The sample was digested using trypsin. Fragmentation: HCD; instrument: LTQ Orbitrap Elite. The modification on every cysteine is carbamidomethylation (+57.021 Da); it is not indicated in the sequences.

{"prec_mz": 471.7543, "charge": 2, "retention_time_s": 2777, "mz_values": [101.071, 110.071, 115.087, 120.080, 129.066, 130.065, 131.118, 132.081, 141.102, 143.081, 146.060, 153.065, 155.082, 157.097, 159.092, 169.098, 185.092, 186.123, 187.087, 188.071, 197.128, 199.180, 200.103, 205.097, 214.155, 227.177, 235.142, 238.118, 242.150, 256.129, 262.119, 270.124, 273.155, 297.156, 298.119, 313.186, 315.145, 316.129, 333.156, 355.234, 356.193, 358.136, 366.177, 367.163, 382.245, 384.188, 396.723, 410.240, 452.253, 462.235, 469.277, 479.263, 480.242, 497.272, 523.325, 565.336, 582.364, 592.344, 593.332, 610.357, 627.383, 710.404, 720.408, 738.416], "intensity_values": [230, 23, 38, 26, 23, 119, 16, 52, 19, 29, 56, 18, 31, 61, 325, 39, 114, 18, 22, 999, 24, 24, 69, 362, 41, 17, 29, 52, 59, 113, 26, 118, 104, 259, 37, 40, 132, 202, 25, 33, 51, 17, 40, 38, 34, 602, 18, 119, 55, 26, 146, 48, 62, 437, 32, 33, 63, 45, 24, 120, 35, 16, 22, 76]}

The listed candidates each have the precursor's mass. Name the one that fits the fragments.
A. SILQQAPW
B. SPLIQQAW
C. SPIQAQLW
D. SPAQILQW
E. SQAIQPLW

D, that is, SPAQILQW.

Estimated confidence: high
Annotation: 384.188 is b4, 497.272 is b5, 205.097 is y1, 159.092 is Imm-W, 297.156 is int(PAQ), 101.071 is Imm-Q, 316.129 is y2-17, 469.277 is a5, 315.145 is y2-18, 610.357 is b6, 410.240 is int(PAQI), 185.092 is b2, 256.129 is b3, 738.416 is b7, 200.103 is int(AQ), 582.364 is a6, 480.242 is b5-17, 157.097 is a2, 242.150 is int(QI), 238.118 is b3-18, 356.193 is a4, 479.263 is b5-18, 592.344 is b6-18, 214.155 is int(QI-28), 313.186 is int(AQI), 366.177 is b4-18, 169.098 is int(PA), 367.163 is b4-17, 355.234 is int(QIL), 523.325 is int(PAQIL), 333.156 is y2, 199.180 is int(IL-28), 593.332 is b6-17, 187.087 is y1-18, 720.408 is b7-18, 141.102 is int(PA-28), 227.177 is int(IL)